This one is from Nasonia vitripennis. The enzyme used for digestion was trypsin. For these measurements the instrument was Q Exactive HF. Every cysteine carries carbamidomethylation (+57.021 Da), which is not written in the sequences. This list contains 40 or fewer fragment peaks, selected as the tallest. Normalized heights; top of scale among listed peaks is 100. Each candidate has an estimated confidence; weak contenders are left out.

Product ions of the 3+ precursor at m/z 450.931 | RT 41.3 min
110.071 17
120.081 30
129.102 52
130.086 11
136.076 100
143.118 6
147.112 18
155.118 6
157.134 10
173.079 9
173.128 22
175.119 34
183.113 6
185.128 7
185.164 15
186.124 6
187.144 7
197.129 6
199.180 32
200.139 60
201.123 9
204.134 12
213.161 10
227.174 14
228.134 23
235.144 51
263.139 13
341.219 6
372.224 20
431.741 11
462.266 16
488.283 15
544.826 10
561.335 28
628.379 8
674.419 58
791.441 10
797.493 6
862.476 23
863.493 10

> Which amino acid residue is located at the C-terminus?
K (lysine).

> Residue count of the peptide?
Residues: 12.

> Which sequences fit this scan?
YVLLAYKQPAGK
Confidence: 0.99

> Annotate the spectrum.
y1-H2O = 129.102 | y1-NH3 = 130.086 | Imm-Y = 136.076 | y1 = 147.112 | y2-H2O = 186.124 | y2 = 204.134 | a2 = 235.144 | b2 = 263.139 | y4 = 372.224 | y8++ = 431.741 | y9++ = 488.283 | y10++ = 544.826 | y6 = 628.379 | y7 = 791.441 | y8 = 862.476

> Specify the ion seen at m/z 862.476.
The peak at m/z 862.476 comes from y8, that is, the last 8 residues (AYKQPAGK), charge 1+.

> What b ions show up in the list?
b2.